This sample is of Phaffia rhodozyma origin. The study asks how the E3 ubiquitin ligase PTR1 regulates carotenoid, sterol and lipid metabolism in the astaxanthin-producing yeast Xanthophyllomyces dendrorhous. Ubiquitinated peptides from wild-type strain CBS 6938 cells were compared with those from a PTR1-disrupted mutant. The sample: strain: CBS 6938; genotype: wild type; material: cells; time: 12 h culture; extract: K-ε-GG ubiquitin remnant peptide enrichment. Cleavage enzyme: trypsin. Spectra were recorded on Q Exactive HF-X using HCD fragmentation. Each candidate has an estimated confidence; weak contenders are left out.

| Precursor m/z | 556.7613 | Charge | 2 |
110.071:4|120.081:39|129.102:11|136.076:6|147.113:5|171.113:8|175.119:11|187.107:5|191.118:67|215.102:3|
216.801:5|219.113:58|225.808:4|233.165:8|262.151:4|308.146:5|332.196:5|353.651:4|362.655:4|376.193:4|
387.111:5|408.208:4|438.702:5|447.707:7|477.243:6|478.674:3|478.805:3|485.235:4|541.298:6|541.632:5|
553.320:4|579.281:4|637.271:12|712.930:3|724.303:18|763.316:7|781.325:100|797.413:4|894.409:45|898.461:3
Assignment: AFLGSC[+57.0215]TNSR (confidence 99%)
Intensity explained: 79%
Source protein: 3-isopropylmalate dehydratase (A0A0F7SJE7)
Residues: 355-364
Species: Phaffia rhodozyma
Neutral mass: 1111.508 Da
Order not fixed by the main ion series: A1-F2
Ions assigned: 781.325: y7; 191.118: a2; 219.113: b2; 894.409: y8; 120.081: Imm-F; 724.303: y6; 637.271: y5; 175.119: y1; 171.113: int LG; 763.316: y7-H2O; 447.707: y8++; 477.243: y4; 438.702: y8-H2O++; 332.196: b3; 262.151: y2; 376.193: y3; 362.655: y6++; 353.651: y6-H2O++